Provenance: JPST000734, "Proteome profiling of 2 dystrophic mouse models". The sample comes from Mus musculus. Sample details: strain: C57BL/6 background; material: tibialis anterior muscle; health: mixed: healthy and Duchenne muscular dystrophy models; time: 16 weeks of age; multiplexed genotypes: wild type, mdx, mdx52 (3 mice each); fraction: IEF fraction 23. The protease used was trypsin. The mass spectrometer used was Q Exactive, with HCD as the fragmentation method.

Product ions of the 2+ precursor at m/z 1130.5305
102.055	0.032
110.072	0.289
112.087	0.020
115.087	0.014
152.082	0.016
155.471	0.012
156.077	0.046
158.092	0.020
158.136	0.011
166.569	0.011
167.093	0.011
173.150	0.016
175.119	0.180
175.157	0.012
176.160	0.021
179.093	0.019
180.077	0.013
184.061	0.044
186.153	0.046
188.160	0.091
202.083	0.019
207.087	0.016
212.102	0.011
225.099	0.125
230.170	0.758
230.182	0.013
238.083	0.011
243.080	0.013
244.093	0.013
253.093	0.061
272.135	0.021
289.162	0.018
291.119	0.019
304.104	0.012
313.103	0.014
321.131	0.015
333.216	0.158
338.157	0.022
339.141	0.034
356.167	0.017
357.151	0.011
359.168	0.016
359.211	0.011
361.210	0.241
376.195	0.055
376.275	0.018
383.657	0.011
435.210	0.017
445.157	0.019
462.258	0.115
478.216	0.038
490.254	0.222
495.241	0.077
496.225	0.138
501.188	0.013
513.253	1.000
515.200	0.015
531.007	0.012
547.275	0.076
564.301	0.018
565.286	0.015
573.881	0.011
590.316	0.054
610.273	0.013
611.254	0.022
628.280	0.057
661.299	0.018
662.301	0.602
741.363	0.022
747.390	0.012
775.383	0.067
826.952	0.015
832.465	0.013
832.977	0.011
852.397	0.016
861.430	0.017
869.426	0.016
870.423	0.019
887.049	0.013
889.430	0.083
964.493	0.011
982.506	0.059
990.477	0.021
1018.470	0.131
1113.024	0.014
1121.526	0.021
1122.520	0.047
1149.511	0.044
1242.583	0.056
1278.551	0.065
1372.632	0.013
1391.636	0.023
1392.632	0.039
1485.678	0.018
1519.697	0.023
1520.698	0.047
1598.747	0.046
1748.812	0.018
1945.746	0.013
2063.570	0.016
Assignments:
- y1, 175.119
- y2, 289.162
- y3, 376.195
- y4, 513.253
- y5, 628.280
- y6, 741.363
- y7, 869.426
- y8, 982.506
- y10, 1242.583
- y12, 1485.678
- y13, 1598.747
- b1, 361.210
- b2, 490.254
- b3, 547.275
- b4, 662.301
- b5, 775.383
- b6, 889.430
- b7, 1018.470
- b8, 1149.511
- b9, 1278.551
- b10, 1391.636
- b11, 1519.697
- y1-NH3, 158.092
- y2-NH3, 272.135
- y3-NH3, 359.168
- y4-H2O, 495.241
- y4-NH3, 496.225
- y5-H2O, 610.273
- y5-NH3, 611.254
- y7-NH3, 852.397
- y8-H2O, 964.493
- a1, 333.216
- a2, 462.258
- a5, 747.390
- a6, 861.430
- a7, 990.477
- prec-H2O++, 1121.526
- int. SN, 202.083
- int. HS-H2O, 207.087
- int. HS, 225.099
- int. NE, 244.093
- int. N(+0.98)H, 253.093
- int. HSN-H2O, 321.131
- int. HSN, 339.141
- immonium E, 102.055
- immonium H, 110.072
- immonium R-NH3, 112.087
- whole tag, 230.170
- b10 13C, 1392.632
Putative peptide: (+229.16)-MEGDLNEMEIQLN(+0.98)HSNR
Probability correct: 0.99
Precursor mass error: +0.1 ppm; Explained intensity: 83%; Cleavages seen: 16 of 16; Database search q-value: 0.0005